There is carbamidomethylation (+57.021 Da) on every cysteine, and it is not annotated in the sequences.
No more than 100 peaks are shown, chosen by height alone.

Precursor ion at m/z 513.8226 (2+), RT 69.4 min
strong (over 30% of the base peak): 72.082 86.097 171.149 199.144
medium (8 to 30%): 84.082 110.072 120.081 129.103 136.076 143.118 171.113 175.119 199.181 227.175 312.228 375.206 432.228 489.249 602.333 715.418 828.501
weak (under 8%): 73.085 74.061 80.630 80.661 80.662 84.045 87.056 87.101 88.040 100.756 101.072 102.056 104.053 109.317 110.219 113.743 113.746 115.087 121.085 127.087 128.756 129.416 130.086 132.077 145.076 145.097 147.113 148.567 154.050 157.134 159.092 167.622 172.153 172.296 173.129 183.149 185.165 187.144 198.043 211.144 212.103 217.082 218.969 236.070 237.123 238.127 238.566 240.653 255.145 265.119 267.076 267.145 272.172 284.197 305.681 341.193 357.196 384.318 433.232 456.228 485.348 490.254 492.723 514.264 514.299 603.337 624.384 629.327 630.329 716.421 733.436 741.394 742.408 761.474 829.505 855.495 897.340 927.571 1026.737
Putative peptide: VVILIGGPMK
Probability correct: 99%
Molecular formula: C48H87N11O11S | Calculated mass: 1025.6307 Da | Matched intensity: 73% | Cleavages seen: 8 of 9 | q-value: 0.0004 | Measured neutral mass: 1025.631 Da
What each peak is:
- 86.097: imm. L/I
- 72.082: imm. V
- 171.149: a(2)
- 199.144: b(2)
- 828.501: y(8)
- 602.333: y(6)
- 489.249: y(5)
- 715.418: y(7)
- 143.118: int(IG-CO)
- 199.181: int(IL-CO)
- 129.103: y(1)-H2O
- 227.175: int(IL)
- 375.206: y(3)
- 171.113: int(IG)
- 312.228: b(3)
- 84.082: imm. K-NH3
- 432.228: y(4)
- 829.505: y(8) isotope
- 147.113: y(1)
- 104.053: imm. M
- 603.337: y(6) isotope
- 212.103: int(GGP)
- 716.421: y(7) isotope
- 87.101: imm. L/I isotope
- 172.153: a(2) isotope
- 927.571: y(9)
- 130.086: y(1)-NH3
- 284.197: int(LIG)
- 357.196: y(3)-H2O
- 490.254: y(5) isotope
- 73.085: imm. V isotope
- 433.232: y(4) isotope

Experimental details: Protease: trypsin. MS used: Q Exactive.